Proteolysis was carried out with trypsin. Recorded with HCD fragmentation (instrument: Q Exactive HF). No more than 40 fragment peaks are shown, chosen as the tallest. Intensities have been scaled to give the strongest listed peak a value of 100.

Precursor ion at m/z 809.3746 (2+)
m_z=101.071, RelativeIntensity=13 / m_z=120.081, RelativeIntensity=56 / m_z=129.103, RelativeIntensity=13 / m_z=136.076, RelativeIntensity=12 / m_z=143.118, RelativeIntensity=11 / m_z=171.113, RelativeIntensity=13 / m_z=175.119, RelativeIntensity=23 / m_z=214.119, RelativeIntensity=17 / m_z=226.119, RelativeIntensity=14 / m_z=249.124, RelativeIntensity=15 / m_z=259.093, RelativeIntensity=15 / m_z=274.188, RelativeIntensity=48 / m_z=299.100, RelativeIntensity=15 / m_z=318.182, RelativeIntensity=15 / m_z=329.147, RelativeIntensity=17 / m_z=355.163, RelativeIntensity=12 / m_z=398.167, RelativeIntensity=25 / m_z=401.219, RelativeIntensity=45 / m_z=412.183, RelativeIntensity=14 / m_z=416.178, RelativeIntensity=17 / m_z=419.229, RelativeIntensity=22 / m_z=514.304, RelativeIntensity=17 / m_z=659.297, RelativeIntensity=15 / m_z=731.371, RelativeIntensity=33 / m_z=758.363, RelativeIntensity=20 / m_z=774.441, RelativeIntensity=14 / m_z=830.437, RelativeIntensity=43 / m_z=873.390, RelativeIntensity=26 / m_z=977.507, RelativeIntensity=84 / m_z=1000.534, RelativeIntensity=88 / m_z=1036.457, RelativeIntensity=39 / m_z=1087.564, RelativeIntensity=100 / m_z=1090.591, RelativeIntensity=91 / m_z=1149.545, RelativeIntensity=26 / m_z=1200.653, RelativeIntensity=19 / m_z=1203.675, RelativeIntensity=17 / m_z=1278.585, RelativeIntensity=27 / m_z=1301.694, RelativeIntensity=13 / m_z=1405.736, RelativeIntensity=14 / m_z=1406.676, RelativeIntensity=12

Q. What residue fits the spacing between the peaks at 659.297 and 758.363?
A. A difference of 99.066 is observed; it matches valine (V), residue mass 99.068.

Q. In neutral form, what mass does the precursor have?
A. 1616.735 Da; that is (m/z − 1.00728) times 2.

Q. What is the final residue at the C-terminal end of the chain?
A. The residue is arginine (R).

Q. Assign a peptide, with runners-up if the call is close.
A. NPQELYDVYCFAR - 99%

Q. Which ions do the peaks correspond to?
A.
y1 +R	175.119
y5	659.297
y6 +V	758.363
y7 +D	873.390
y8 +Y	1036.457
y9 +L	1149.545
y10 +E	1278.585
internal-PQE	355.163
Q immonium	101.071
F immonium	120.081
Y immonium	136.076

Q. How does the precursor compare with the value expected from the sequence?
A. Theoretical m/z 809.3719; mass error +3.3 ppm.

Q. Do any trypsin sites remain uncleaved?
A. It has none.

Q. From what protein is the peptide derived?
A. Neurocan core protein (NCAN, O14594), residues 244 to 256.

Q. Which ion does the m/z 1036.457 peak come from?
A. m/z 1036.457 is assigned as y8, that is, the last 8 residues (YDVYCFAR), charge 1+.